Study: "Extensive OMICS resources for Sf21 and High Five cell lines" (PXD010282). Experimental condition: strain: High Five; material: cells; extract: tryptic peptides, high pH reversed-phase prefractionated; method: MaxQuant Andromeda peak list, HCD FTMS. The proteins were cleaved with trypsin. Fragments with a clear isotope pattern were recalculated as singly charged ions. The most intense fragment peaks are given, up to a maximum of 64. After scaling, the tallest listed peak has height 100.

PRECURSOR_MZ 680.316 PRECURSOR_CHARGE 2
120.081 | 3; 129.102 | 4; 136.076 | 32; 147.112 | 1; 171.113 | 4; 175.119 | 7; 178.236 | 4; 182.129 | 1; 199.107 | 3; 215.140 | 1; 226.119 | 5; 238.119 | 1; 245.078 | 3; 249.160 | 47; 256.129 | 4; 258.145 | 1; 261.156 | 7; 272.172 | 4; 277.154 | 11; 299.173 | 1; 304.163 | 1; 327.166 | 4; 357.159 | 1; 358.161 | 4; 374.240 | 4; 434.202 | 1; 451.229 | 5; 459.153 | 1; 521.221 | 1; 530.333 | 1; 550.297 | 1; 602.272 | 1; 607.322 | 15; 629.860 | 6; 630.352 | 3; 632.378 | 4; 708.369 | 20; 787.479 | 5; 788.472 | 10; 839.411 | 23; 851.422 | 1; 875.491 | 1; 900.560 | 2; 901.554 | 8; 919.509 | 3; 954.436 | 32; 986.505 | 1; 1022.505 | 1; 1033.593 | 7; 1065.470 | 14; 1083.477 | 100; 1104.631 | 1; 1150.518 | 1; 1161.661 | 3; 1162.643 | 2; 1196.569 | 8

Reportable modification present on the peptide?
No, nothing to report.

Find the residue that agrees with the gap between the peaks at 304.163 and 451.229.
gap=147.066; residue=phenylalanine (F); residue mass=147.068

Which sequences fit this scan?
1) YIEDMTGVFER 0.99

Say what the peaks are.
175.119: y1; 304.163: y2; 451.229: y3; 550.297: y4; 607.322: y5; 708.369: y6; 839.411: y7; 954.436: y8; 1083.477: y9; 1196.569: y10; 277.154: b2; 521.221: b4; 434.202: y3-NH3; 1065.470: y9-H2O; 249.160: a2; 245.078: internal ED; 258.145: internal TGV; 358.161: internal IED; 120.081: immonium F; 136.076: immonium Y

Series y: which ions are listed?
y1, y2, y3, y4, y5, y6, y7, y8, y9 and y10.

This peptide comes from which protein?
Protein kinase C and casein kinase substrate in neurons protein 1 isoform X1 (LOC118270919, A0A9R0DRU4, Spodoptera frugiperda), residues 262 to 272; the same sequence is also encoded elsewhere (other genes: 2).

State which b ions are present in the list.
b2 and b4.